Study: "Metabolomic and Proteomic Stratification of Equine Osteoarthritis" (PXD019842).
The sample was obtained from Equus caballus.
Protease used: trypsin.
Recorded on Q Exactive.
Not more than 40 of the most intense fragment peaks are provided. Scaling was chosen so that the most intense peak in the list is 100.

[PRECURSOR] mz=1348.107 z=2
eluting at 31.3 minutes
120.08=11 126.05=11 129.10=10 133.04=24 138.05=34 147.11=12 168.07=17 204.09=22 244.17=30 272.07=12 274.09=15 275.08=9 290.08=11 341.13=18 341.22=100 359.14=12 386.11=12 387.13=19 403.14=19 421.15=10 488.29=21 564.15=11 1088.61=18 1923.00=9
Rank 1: EC[+57.0215]GGC[+57.0215]PTC[+57.0215]PEC[+57.0215]LSVGPSVFIFPPK
P(correct): 90%
Modified residues: carbamidomethylation on C2, carbamidomethylation on C5, carbamidomethylation on C8 and carbamidomethylation on C11 | Theoretical neutral mass: 2694.1950 Da | Share of listed intensity explained: 71% | Bond coverage: 7 of 23 | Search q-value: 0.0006 | Observed mass: 2694.199 Da | Order taken from the database: E1-C2, G3-C5, P6-V14, G15-I20
Fragment ions: 120.08 [imm. F], 129.10 [y1-H2O], 133.04 [imm. C(cam)], 147.11 [y1], 244.17 [y2], 272.07 [b2-H2O], 275.08 [internal C[+57.0215]GG], 290.08 [b2], 341.13 [internal C[+57.0215]PT-H2O], 341.22 [y3], 359.14 [internal C[+57.0215]PT], 386.11 [b4-H2O], 387.13 [internal C[+57.0215]PE], 488.29 [y4], 564.15 [b5], 1088.61 [y10]